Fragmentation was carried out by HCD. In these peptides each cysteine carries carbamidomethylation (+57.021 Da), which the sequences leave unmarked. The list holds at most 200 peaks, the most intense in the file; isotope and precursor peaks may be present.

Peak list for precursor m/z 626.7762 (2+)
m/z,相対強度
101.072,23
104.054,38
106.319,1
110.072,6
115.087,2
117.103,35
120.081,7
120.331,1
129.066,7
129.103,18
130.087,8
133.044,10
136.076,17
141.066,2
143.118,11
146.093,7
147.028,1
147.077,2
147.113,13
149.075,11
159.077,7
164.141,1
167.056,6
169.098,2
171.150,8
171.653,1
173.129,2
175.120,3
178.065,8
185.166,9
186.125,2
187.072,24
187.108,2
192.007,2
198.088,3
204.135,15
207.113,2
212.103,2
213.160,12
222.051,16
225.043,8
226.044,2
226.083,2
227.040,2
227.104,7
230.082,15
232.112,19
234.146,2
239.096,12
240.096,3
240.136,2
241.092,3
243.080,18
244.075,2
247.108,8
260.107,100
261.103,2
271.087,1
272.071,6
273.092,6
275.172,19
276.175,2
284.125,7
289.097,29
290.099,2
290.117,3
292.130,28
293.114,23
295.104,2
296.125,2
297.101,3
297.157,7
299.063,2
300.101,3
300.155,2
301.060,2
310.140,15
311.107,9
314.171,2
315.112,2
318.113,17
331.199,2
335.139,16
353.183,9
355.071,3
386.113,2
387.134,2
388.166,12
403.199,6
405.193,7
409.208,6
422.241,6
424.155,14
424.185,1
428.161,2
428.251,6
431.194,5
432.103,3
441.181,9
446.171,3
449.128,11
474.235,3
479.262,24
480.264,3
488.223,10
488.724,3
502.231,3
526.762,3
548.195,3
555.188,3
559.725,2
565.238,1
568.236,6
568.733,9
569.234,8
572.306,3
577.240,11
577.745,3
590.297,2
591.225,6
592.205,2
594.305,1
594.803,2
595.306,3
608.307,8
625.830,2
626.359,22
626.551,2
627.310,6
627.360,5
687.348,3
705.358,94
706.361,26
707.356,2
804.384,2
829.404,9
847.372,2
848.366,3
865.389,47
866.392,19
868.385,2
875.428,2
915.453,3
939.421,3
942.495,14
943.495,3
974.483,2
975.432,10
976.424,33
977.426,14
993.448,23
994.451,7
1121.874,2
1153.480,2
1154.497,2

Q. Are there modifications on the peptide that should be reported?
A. No.

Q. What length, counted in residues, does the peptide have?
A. Residue count: 11.

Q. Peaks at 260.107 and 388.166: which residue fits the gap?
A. The residue mass of glutamine (Q) is 128.059, which matches the gap of 128.059.

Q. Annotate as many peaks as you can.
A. 101.072: Imm-Q, 120.081: Imm-F, 129.066: int(AG), 129.103: y1-H2O, 130.087: y1-NH3, 133.044: Imm-C(cam), 147.113: y1, 159.077: int(EG-CO), 186.125: y2-H2O, 187.072: int(EG), 187.108: y2-NH3, 204.135: y2, 227.104: int(PE), 232.112: a2, 240.136: y5^2, 260.107: b2, 261.103: int(CQ-CO), 275.172: y3, 276.175: y3 isotope, 284.125: int(PEG), 289.097: int(CQ), 290.099: int(CQ) isotope, 353.183: y7^2, 387.134: int(CPE), 388.166: b3, 422.241: y4, 431.194: int(PEGF), 449.128: int(CQC), 479.262: y5, 480.264: y5 isotope, 488.223: y9-H2O^2, 488.724: y9-H2O^2 isotope, 502.231: int(PEGFA), 548.195: b4, 568.236: y10-H2O^2, 568.733: y10-NH3^2, 569.234: y10-NH3^2 isotope, 577.240: y10^2, 577.745: y10^2 isotope, 590.297: y6-H2O, 608.307: y6, 687.348: y7-H2O, 705.358: y7, 706.361: y7 isotope, 847.372: y8-H2O, 848.366: y8-NH3, 865.389: y8, 866.392: y8 isotope, 975.432: y9-H2O, 976.424: y9-NH3, 977.426: y9-NH3 isotope, 993.448: y9, 994.451: y9 isotope, 1153.480: y10

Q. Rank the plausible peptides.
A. VCQCPEGFAGK
Certainty: almost certain